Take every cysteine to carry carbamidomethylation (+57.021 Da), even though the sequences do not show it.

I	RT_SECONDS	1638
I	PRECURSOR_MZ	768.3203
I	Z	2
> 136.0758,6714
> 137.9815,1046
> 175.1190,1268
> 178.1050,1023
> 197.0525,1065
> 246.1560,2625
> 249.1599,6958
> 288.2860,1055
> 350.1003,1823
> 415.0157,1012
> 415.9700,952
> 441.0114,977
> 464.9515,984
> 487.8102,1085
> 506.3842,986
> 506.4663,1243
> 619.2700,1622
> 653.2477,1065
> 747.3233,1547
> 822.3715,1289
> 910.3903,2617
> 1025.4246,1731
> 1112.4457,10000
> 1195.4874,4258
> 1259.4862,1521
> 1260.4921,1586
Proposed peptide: YLM(+15.99)SDYQEEDAR
Probability correct: 0.99
Competing matches: none
Formula: C64H94N16O26S; Intensity explained: 76%; Protein: Slr0727 protein (slr0727, P72671); Protein positions: 281-292; Neutral mass: 1534.626 Da
Fragment assignments: 136.0758 = Y immonium, 175.1190 = y1, 246.1560 = y2, 249.1599 = a2, 350.1003 = int M(+15.99)SD, 619.2700 = y5, 747.3233 = y6, 910.3903 = y7, 1025.4246 = y8, 1112.4457 = y9, 1195.4874 = y10-CH4SO, 1259.4862 = y10, 1260.4921 = y10 iso1

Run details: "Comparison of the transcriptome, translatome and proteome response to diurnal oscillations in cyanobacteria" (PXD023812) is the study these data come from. Organism(s): Synechocystis sp. PCC 6803 substr. GT-I. Recorded for this sample: strain: PCC 6803 substrain GT-I; material: cells; medium: BG-11; setting: turbidostat photobioreactor, artificial day-night light regime, 7% CO2. Protease: trypsin. Spectra were acquired by HCD fragmentation; the instrument was Q Exactive HF.